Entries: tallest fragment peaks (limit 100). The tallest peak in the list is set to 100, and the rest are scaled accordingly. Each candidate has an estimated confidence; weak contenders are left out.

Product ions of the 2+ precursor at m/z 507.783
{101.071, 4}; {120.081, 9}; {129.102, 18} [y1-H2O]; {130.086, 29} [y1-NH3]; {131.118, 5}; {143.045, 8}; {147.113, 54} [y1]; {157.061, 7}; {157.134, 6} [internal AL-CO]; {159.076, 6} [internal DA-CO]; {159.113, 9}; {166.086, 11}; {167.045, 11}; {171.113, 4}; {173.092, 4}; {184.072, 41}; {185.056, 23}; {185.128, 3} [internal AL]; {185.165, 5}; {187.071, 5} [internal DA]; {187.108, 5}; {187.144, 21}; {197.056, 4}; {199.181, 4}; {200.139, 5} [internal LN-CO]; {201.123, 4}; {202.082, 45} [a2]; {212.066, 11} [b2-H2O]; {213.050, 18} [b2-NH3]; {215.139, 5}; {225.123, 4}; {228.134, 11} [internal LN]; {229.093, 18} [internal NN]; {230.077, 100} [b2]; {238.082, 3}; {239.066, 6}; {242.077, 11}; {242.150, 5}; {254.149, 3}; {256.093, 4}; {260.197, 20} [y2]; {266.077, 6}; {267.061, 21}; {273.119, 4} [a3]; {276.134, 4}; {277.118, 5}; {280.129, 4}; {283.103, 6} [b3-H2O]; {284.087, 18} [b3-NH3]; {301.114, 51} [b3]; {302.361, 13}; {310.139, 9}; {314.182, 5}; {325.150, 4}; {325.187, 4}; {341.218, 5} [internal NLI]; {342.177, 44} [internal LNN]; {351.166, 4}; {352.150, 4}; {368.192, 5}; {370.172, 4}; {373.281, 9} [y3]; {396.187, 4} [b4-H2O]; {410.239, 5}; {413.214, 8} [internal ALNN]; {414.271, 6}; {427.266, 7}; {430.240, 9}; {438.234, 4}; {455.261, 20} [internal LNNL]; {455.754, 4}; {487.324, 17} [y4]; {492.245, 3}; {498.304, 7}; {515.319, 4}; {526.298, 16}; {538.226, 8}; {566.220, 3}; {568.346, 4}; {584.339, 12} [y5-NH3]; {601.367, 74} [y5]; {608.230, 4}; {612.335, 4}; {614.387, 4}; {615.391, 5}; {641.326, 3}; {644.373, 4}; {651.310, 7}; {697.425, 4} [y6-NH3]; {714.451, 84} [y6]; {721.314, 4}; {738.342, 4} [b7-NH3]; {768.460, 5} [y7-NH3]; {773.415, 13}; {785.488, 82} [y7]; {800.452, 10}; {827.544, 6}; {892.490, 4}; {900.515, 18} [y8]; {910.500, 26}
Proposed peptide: NDALNNLIK, 99%
Mods: none
Theoretical neutral mass: 1013.5506 Da
Explained intensity: 63%
Bonds covered: 8 of 8
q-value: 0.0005
Species: Legionella pneumophila
Observed mass: 1013.551 Da
Order not shown by the fragments: none

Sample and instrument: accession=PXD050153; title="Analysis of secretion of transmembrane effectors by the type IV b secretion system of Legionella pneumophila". Sample: Legionella pneumophila. Proteins were subjected to digestion with trypsin. The peptide ions were fragmented by HCD; the mass spectrometer was Q Exactive.